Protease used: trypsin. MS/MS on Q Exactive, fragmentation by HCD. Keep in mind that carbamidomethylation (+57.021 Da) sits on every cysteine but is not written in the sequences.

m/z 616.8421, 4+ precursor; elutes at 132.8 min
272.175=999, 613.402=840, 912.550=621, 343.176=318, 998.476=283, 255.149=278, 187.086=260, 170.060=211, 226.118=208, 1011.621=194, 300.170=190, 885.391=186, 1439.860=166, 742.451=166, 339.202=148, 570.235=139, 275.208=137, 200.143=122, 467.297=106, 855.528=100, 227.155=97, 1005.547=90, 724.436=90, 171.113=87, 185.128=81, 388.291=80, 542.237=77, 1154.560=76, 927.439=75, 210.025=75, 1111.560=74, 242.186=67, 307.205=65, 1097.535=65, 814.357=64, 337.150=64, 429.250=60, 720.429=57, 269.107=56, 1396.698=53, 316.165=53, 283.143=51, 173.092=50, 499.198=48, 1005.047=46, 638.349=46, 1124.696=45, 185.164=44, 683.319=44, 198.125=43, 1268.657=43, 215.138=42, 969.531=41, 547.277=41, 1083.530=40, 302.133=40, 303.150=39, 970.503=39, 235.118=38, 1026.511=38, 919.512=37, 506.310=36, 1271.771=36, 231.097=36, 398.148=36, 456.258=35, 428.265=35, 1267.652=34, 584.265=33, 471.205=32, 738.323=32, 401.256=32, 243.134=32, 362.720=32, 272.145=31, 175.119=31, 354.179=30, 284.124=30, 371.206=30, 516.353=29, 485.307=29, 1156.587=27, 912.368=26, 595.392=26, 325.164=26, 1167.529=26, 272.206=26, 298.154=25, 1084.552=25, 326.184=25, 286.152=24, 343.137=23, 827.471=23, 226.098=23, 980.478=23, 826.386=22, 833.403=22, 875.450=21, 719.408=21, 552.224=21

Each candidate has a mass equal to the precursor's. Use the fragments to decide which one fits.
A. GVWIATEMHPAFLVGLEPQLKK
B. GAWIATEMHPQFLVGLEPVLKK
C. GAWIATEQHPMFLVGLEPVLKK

A fits best. The b and y ion matches total 19 for A, 2 for B and 2 for C.

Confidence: confident
Peak labels: 275.208 is y(2); 388.291 is y(3); 516.353 is y(4); 613.402 is y(5); 307.205 is y(5)^2; 742.451 is y(6); 855.528 is y(7); 428.265 is y(7)^2; 912.550 is y(8); 1011.621 is y(9); 506.310 is y(9)^2; 1124.696 is y(10); 1271.771 is y(11); 1439.860 is y(13); 720.429 is y(13)^2; 969.531 is y(17)^2; 1005.047 is y(18)^2; 343.176 is b(3); 456.258 is b(4); 724.436 is y(6)-H2O; 362.720 is y(6)-H2O^2; 325.164 is b(3)-H2O; 284.124 is ATE-H2O internal; 302.133 is ATE internal; 316.165 is PAF internal; 339.202 is PQL internal; 371.206 is WIA internal; 398.148 is EMH internal; 429.250 is PAFL internal; 467.297 is PQLK internal; 499.198 is TEMH internal; 1005.547 is y(18)^2 iso1